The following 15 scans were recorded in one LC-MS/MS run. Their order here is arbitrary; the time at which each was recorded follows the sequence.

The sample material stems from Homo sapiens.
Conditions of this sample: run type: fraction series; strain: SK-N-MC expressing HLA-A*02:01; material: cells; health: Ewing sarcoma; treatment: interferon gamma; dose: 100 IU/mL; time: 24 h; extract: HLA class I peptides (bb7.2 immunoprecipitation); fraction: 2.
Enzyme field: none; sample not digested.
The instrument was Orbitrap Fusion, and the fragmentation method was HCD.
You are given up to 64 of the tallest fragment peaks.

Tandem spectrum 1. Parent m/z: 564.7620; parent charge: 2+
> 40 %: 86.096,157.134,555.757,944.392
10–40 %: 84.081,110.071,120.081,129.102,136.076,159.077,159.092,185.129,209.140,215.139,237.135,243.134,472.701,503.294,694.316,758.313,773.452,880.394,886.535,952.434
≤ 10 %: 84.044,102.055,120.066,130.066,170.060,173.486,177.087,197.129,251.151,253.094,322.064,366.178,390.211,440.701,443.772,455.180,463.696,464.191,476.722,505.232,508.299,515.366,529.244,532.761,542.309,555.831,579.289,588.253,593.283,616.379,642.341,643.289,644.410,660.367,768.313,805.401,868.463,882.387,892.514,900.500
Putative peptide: ALWDRYM(+15.99)GT
Assignment confidence: firm, 99%
Fragment annotation:
* 120.066 = y1
* 177.087 = y2
* 643.289 = y5
* 758.313 = y6
* 944.392 = y7
* 472.701 = y7²⁺
* 529.244 = y8²⁺
* 185.129 = b2
* 642.341 = b5
* 805.401 = b6
* 952.434 = b7
* 476.722 = b7²⁺
* 505.232 = b8²⁺
* 102.055 = y1-H2O
* 159.077 = y2-H2O
* 579.289 = y5-CH4SO
* 694.316 = y6-CH4SO
* 880.394 = y7-CH4SO
* 440.701 = y7-CH4SO²⁺
* 463.696 = y7-H2O²⁺
* 464.191 = y7-NH3²⁺
* 157.134 = a2
* 532.761 = precursor-CH4SO²⁺
* 555.757 = precursor-H2O²⁺
* 86.096 = immonium L/I
* 136.076 = immonium Y
* 159.092 = immonium W
tR = 58.3 min

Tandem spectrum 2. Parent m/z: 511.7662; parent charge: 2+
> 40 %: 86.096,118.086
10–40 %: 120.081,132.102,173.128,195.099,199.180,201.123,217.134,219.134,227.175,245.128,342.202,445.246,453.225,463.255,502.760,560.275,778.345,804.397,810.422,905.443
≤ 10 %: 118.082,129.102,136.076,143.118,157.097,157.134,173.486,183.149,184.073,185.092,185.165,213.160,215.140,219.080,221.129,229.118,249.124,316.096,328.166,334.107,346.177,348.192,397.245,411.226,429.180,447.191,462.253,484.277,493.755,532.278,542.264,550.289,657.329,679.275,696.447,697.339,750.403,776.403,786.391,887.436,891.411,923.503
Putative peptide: ILDMSPFTV
Assignment confidence: firm, 99%
Fragment annotation:
* 118.086 = y1
* 219.134 = y2
* 463.255 = y4
* 550.289 = y5
* 227.175 = b2
* 342.202 = b3
* 560.275 = b5
* 657.329 = b6
* 804.397 = b7
* 905.443 = b8
* 201.123 = y2-H2O
* 348.192 = y3-H2O
* 445.246 = y4-H2O
* 532.278 = y5-H2O
* 778.345 = y7-H2O
* 542.264 = b5-H2O
* 786.391 = b7-H2O
* 887.436 = b8-H2O
* 199.180 = a2
* 776.403 = a7
* 502.760 = precursor-H2O²⁺
* 157.097 = internal SP-CO
* 185.092 = internal SP
* 217.134 = internal PF-CO
* 219.080 = internal MS
* 221.129 = internal FT-CO
* 229.118 = internal LD
* 245.128 = internal PF
* 249.124 = internal FT
* 316.096 = internal DMS-H2O
* 328.166 = internal PFT-H2O
* 334.107 = internal DMS
* 346.177 = internal PFT
* 447.191 = internal LDMS
* 86.096 = immonium L/I
* 120.081 = immonium F
tR = 102.6 min

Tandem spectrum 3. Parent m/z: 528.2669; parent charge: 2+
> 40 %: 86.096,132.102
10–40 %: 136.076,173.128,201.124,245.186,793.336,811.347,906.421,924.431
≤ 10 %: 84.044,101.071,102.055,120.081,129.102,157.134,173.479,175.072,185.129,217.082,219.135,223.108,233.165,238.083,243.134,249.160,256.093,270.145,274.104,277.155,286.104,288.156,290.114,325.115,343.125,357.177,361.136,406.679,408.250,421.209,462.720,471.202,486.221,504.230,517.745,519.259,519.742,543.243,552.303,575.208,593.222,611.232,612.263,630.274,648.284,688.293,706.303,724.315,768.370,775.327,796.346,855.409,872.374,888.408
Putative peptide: SLSSEGSYLL
Assignment confidence: firm, 99%
Fragment annotation:
* 132.102 = y1
* 245.186 = y2
* 408.250 = y3
* 552.303 = y5
* 855.409 = y8
* 201.124 = b2
* 288.156 = b3
* 504.230 = b5
* 648.284 = b7
* 811.347 = b8
* 924.431 = b9
* 270.145 = b3-H2O
* 357.177 = b4-H2O
* 486.221 = b5-H2O
* 543.243 = b6-H2O
* 630.274 = b7-H2O
* 793.336 = b8-H2O
* 906.421 = b9-H2O
* 173.128 = a2
* 519.259 = precursor-H2O²⁺
* 175.072 = internal SS
* 217.082 = internal SE
* 249.160 = internal YL-CO
* 256.093 = internal SEG-H2O
* 274.104 = internal SEG
* 277.155 = internal YL
* 361.136 = internal SSEG
* 421.209 = internal GSYL
* 84.044 = immonium E-H2O
* 86.096 = immonium L/I
* 102.055 = immonium E
* 136.076 = immonium Y
tR = 79.0 min

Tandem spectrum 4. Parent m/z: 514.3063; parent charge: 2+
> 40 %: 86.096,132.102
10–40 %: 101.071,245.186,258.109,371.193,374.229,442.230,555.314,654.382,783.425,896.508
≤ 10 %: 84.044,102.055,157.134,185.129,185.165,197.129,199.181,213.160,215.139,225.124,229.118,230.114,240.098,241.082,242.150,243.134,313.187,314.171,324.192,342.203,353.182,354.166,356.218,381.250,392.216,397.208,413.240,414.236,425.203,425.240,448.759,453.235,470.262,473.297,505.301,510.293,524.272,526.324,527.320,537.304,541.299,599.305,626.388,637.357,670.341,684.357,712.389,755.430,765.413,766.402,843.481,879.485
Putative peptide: ALQELVELI
Assignment confidence: firm, 99%
Fragment annotation:
* 132.102 = y1
* 245.186 = y2
* 374.229 = y3
* 473.297 = y4
* 843.481 = y7
* 185.129 = b2
* 313.187 = b3
* 442.230 = b4
* 555.314 = b5
* 654.382 = b6
* 783.425 = b7
* 896.508 = b8
* 356.218 = y3-H2O
* 425.203 = b4-NH3
* 537.304 = b5-H2O
* 637.357 = b6-NH3
* 765.413 = b7-H2O
* 766.402 = b7-NH3
* 879.485 = b8-NH3
* 157.134 = a2
* 414.236 = a4
* 527.320 = a5
* 626.388 = a6
* 755.430 = a7
* 505.301 = precursor-H2O²⁺
* 185.165 = internal LV-CO
* 213.160 = internal LV
* 215.139 = internal EL-CO
* 225.124 = internal EL-H2O
* 229.118 = internal VE
* 230.114 = internal QE-CO
* 240.098 = internal QE-H2O
* 242.150 = internal LQ
* 243.134 = internal EL
* 258.109 = internal QE
* 324.192 = internal ELV-H2O
* 342.203 = internal ELV
* 353.182 = internal LQE-H2O
* 371.193 = internal LQE
* 470.262 = internal QELV
* 84.044 = immonium E-H2O
* 86.096 = immonium L/I
* 101.071 = immonium Q
* 102.055 = immonium E
tR = 109.6 min

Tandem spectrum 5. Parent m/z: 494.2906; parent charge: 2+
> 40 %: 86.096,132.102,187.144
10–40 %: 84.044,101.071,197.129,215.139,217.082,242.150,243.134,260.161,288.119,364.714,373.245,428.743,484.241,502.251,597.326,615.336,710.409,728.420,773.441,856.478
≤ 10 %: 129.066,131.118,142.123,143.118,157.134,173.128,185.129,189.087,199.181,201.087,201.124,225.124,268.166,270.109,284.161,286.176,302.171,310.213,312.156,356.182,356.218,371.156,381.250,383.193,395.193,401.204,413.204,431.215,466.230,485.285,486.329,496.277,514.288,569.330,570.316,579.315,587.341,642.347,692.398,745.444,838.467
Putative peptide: TLSEALLQL
Assignment confidence: firm, 99%
Fragment annotation:
* 132.102 = y1
* 260.161 = y2
* 373.245 = y3
* 486.329 = y4
* 773.441 = y7
* 215.139 = b2
* 302.171 = b3
* 431.215 = b4
* 502.251 = b5
* 615.336 = b6
* 728.420 = b7
* 856.478 = b8
* 242.150 = y2-H2O
* 243.134 = y2-NH3
* 356.218 = y3-NH3
* 197.129 = b2-H2O
* 284.161 = b3-H2O
* 413.204 = b4-H2O
* 484.241 = b5-H2O
* 597.326 = b6-H2O
* 710.409 = b7-H2O
* 838.467 = b8-H2O
* 187.144 = a2
* 587.341 = a6
* 485.285 = precursor-H2O²⁺
* 157.134 = internal AL-CO
* 173.128 = internal LS-CO
* 185.129 = internal AL
* 189.087 = internal SE-CO
* 201.087 = internal EA
* 201.124 = internal LS
* 217.082 = internal SE
* 270.109 = internal SEA-H2O
* 288.119 = internal SEA
* 401.204 = internal LSEA
* 84.044 = immonium E-H2O
* 86.096 = immonium L/I
* 101.071 = immonium Q
tR = 98.6 min

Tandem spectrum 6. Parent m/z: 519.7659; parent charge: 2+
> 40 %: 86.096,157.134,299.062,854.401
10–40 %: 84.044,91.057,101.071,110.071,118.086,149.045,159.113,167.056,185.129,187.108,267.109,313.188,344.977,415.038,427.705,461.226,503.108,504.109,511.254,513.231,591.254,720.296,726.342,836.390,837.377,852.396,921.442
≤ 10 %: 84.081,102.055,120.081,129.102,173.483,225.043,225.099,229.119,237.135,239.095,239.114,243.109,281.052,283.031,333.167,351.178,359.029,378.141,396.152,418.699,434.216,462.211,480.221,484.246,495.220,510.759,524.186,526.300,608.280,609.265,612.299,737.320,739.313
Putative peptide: ALQNVHEEV
Assignment confidence: firm, 99%
Fragment annotation:
* 118.086 = y1
* 513.231 = y4
* 612.299 = y5
* 726.342 = y6
* 854.401 = y7
* 427.705 = y7²⁺
* 484.246 = y8²⁺
* 185.129 = b2
* 313.188 = b3
* 526.300 = b5
* 921.442 = b8
* 461.226 = b8²⁺
* 229.119 = y2-H2O
* 495.220 = y4-H2O
* 836.390 = y7-H2O
* 837.377 = y7-NH3
* 418.699 = y7-H2O²⁺
* 157.134 = a2
* 510.759 = precursor-H2O²⁺
* 511.254 = precursor-NH3²⁺
* 237.135 = internal VH
* 239.114 = internal HE-CO
* 243.109 = internal QN
* 267.109 = internal HE
* 351.178 = internal NVH
* 378.141 = internal HEE-H2O
* 396.152 = internal HEE
* 480.221 = internal NVHE
* 84.044 = immonium E-H2O
* 86.096 = immonium L/I
* 101.071 = immonium Q
* 102.055 = immonium E
* 110.071 = immonium H
tR = 33.5 min

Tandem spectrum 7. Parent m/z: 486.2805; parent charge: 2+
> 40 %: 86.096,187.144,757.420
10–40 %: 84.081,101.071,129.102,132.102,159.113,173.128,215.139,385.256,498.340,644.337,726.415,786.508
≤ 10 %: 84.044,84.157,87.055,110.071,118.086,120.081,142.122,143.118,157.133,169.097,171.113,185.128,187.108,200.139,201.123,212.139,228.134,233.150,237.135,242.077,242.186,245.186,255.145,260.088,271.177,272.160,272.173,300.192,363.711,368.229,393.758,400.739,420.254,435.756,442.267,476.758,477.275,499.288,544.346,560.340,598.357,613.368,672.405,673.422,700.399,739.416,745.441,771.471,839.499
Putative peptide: TLGSDLPRI
Assignment confidence: firm, 99%
Fragment annotation:
* 132.102 = y1
* 385.256 = y3
* 498.340 = y4
* 613.368 = y5
* 700.399 = y6
* 757.420 = y7
* 435.756 = y8²⁺
* 215.139 = b2
* 272.160 = b3
* 271.177 = y2-NH3
* 368.229 = y3-NH3
* 739.416 = y7-H2O
* 187.144 = a2
* 477.275 = precursor-H2O²⁺
* 143.118 = internal LG-CO
* 171.113 = internal LG
* 242.077 = internal GSD-H2O
* 260.088 = internal GSD
* 86.096 = immonium L/I
Another precursor seems to contribute: KLAEGVQLL/2 at m/z 485.80, with b2 242.186, y2 245.186, b4 442.267, b5 499.288, b6 598.357, b7 726.415, b8 839.499
tR = 64.1 min

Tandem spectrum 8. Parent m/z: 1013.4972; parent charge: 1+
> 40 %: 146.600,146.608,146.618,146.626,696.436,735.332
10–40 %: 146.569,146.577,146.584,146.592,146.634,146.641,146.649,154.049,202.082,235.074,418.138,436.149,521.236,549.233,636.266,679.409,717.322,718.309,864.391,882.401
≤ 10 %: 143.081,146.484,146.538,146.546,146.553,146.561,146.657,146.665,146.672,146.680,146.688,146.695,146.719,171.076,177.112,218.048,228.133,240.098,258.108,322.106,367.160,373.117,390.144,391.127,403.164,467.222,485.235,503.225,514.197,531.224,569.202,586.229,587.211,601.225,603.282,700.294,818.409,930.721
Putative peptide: SM(+15.99)SNISVFL
Assignment confidence: firm, 99%
Fragment annotation:
* 235.074 = b2
* 322.106 = b3
* 436.149 = b4
* 549.233 = b5
* 636.266 = b6
* 735.332 = b7
* 882.401 = b8
* 171.076 = b2-CH4SO
* 258.108 = b3-CH4SO
* 418.138 = b4-H2O
* 485.235 = b5-CH4SO
* 531.224 = b5-H2O
* 717.322 = b7-H2O
* 718.309 = b7-NH3
* 864.391 = b8-H2O
* 521.236 = a5
tR = 87.5 min

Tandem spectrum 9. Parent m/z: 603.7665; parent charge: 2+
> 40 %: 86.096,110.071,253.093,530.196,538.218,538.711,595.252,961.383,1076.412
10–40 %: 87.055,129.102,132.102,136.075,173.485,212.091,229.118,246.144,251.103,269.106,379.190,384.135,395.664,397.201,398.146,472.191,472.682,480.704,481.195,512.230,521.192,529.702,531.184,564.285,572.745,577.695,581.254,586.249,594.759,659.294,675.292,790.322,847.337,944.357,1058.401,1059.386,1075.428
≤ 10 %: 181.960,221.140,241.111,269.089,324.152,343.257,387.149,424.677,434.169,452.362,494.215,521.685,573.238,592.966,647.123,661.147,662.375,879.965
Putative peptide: KMHDYDGNNL
Assignment confidence: firm, 99%
Fragment annotation:
* 132.102 = y1
* 246.144 = y2
* 397.201 = b3
* 512.230 = b4
* 675.292 = b5
* 790.322 = b6
* 395.664 = b6²⁺
* 847.337 = b7
* 961.383 = b8
* 481.195 = b8²⁺
* 1075.428 = b9
* 538.218 = b9²⁺
* 229.118 = y2-NH3
* 379.190 = b3-H2O
* 494.215 = b4-H2O
* 387.149 = b6-NH3²⁺
* 944.357 = b8-NH3
* 472.191 = b8-H2O²⁺
* 472.682 = b8-NH3²⁺
* 1058.401 = b9-NH3
* 529.702 = b9-NH3²⁺
* 594.759 = precursor-H2O²⁺
* 595.252 = precursor-NH3²⁺
* 241.111 = internal MH-CO
* 253.093 = internal HD
* 269.106 = internal MH
* 384.135 = internal MHD
* 531.184 = internal HDYD
* 86.096 = immonium L/I
* 87.055 = immonium N
* 110.071 = immonium H
* 136.075 = immonium Y
tR = 28.7 min

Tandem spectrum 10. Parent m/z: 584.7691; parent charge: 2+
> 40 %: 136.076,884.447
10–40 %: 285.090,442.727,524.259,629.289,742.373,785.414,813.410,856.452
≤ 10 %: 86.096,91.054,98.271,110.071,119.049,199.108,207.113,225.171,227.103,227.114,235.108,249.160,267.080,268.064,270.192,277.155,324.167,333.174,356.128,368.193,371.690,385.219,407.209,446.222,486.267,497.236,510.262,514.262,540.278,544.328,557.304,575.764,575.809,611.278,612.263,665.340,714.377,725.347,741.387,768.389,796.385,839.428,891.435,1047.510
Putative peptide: RLDEDLAAYC
Assignment confidence: firm, 99%
Fragment annotation:
* 285.090 = y2
* 356.128 = y3
* 270.192 = b2
* 385.219 = b3
* 514.262 = b4
* 629.289 = b5
* 742.373 = b6
* 371.690 = b6²⁺
* 813.410 = b7
* 407.209 = b7²⁺
* 884.447 = b8
* 442.727 = b8²⁺
* 1047.510 = b9
* 524.259 = b9²⁺
* 267.080 = y2-H2O
* 368.193 = b3-NH3
* 497.236 = b4-NH3
* 611.278 = b5-H2O
* 612.263 = b5-NH3
* 725.347 = b6-NH3
* 796.385 = b7-NH3
* 486.267 = a4
* 714.377 = a6
* 785.414 = a7
* 856.452 = a8
* 575.764 = precursor-H2O²⁺
* 207.113 = internal AY-CO
* 235.108 = internal AY
* 86.096 = immonium L/I
* 136.076 = immonium Y
tR = 69.6 min

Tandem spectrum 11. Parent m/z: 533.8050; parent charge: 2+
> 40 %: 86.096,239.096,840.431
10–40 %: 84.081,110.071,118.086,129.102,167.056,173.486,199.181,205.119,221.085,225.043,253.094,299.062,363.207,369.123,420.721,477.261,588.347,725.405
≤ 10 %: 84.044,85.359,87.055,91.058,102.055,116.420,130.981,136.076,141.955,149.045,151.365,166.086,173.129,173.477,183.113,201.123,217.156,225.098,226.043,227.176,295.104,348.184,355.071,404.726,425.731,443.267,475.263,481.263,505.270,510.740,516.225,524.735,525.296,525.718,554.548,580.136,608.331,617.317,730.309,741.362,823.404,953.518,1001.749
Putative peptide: IIDHNRTVV
Assignment confidence: firm, 99%
Fragment annotation:
* 118.086 = y1
* 217.156 = y2
* 588.347 = y5
* 725.405 = y6
* 363.207 = y6²⁺
* 840.431 = y7
* 420.721 = y7²⁺
* 953.518 = y8
* 477.261 = y8²⁺
* 227.176 = b2
* 425.731 = b7²⁺
* 475.263 = b8²⁺
* 823.404 = y7-NH3
* 199.181 = a2
* 525.296 = precursor-NH3²⁺
* 173.129 = internal TV-CO
* 183.113 = internal TV-H2O
* 201.123 = internal TV
* 225.098 = internal DH-CO
* 253.094 = internal DH
* 86.096 = immonium L/I
* 87.055 = immonium N
* 110.071 = immonium H
tR = 28.1 min

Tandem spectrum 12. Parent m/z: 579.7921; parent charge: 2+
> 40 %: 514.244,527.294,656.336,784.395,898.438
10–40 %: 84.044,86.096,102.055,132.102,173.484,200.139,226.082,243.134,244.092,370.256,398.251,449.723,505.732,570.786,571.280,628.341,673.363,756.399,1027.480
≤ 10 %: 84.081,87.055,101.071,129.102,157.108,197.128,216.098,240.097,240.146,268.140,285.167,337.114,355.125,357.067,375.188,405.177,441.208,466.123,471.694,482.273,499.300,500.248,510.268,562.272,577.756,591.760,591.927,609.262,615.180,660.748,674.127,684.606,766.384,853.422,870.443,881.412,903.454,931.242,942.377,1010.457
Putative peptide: RQLEEQNEL
Assignment confidence: firm, 99%
Fragment annotation:
* 132.102 = y1
* 375.188 = y3
* 285.167 = b2
* 398.251 = b3
* 527.294 = b4
* 656.336 = b5
* 784.395 = b6
* 898.438 = b7
* 449.723 = b7²⁺
* 1027.480 = b8
* 514.244 = b8²⁺
* 243.134 = y2-H2O
* 268.140 = b2-NH3
* 510.268 = b4-NH3
* 766.384 = b6-H2O
* 881.412 = b7-NH3
* 441.208 = b7-NH3²⁺
* 1010.457 = b8-NH3
* 505.732 = b8-NH3²⁺
* 370.256 = a3
* 499.300 = a4
* 628.341 = a5
* 756.399 = a6
* 870.443 = a7
* 570.786 = precursor-H2O²⁺
* 571.280 = precursor-NH3²⁺
* 216.098 = internal NE-CO
* 226.082 = internal NE-H2O
* 244.092 = internal NE
* 84.044 = immonium E-H2O
* 86.096 = immonium L/I
* 87.055 = immonium N
* 101.071 = immonium Q
* 102.055 = immonium E
tR = 34.1 min

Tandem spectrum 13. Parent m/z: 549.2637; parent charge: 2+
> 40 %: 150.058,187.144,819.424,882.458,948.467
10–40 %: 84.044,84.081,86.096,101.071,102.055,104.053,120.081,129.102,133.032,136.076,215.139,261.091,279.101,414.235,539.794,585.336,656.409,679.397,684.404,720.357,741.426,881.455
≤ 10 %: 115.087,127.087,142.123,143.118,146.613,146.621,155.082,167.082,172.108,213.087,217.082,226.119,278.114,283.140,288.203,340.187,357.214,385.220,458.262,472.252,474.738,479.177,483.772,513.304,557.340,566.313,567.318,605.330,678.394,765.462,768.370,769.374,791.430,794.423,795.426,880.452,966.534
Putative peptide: KLSEFDVEM
Assignment confidence: firm, 99%
Fragment annotation:
* 150.058 = y1
* 279.101 = y2
* 458.262 = b4
* 605.330 = b5
* 720.357 = b6
* 819.424 = b7
* 948.467 = b8
* 474.738 = b8²⁺
* 261.091 = y2-H2O
* 791.430 = a7
* 479.177 = internal SEFD
* 84.044 = immonium E-H2O
* 84.081 = immonium K-NH3
* 86.096 = immonium L/I
* 102.055 = immonium E
* 104.053 = immonium M
* 120.081 = immonium F
Another precursor seems to contribute: RLDSIVGPQL/2 at m/z 549.32, with y3 357.214, b3 385.220, y4 414.235, b4 472.252, y5 513.304, b5 585.336, b6 684.404, b7 741.426, b9 966.534
tR = 66.9 min

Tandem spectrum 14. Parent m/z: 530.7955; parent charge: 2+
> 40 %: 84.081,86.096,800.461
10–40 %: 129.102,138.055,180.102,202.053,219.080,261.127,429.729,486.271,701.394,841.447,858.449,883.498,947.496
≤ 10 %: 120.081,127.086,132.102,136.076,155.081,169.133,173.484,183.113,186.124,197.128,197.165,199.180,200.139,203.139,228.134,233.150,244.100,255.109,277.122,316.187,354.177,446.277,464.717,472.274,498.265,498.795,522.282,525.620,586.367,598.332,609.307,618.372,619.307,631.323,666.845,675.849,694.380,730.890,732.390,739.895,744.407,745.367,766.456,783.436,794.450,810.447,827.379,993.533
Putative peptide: IM(+15.99)VDRINLA
Assignment confidence: firm, 99%
Fragment annotation:
* 203.139 = y2
* 586.367 = y5
* 701.394 = y6
* 800.461 = y7
* 947.496 = y8
* 261.127 = b2
* 631.323 = b5
* 744.407 = b6
* 858.449 = b7
* 429.729 = b7²⁺
* 486.271 = b8²⁺
* 783.436 = y7-NH3
* 883.498 = y8-CH4SO
* 197.128 = b2-CH4SO
* 794.450 = b7-CH4SO
* 498.795 = precursor-CH4SO²⁺
* 522.282 = precursor-NH3²⁺
* 200.139 = internal IN-CO
* 228.134 = internal IN
* 86.096 = immonium L/I
tR = 59.2 min

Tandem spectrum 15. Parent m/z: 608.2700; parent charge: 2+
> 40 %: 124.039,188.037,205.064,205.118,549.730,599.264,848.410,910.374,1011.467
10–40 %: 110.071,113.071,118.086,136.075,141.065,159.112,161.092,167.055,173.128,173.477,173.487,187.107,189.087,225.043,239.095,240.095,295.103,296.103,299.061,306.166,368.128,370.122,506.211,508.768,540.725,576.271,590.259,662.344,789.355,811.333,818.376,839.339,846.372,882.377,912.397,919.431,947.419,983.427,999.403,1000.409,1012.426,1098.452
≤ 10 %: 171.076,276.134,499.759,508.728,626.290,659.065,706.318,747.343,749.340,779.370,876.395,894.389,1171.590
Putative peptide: GM(+15.99)YGEREATSV
Assignment confidence: firm, 99%
Fragment annotation:
* 118.086 = y1
* 205.118 = y2
* 306.166 = y3
* 662.344 = y6
* 848.410 = y8
* 1011.467 = y9
* 205.064 = b2
* 368.128 = b3
* 839.339 = b7
* 910.374 = b8
* 506.211 = b9²⁺
* 1098.452 = b10
* 549.730 = b10²⁺
* 187.107 = y2-H2O
* 141.065 = b2-CH4SO
* 846.372 = b8-CH4SO
* 947.419 = b9-CH4SO
* 540.725 = b10-H2O²⁺
* 882.377 = a8
* 576.271 = precursor-CH4SO²⁺
* 599.264 = precursor-H2O²⁺
* 161.092 = internal TS-CO
* 171.076 = internal TS-H2O
* 189.087 = internal TS
* 136.075 = immonium Y
tR = 29.3 min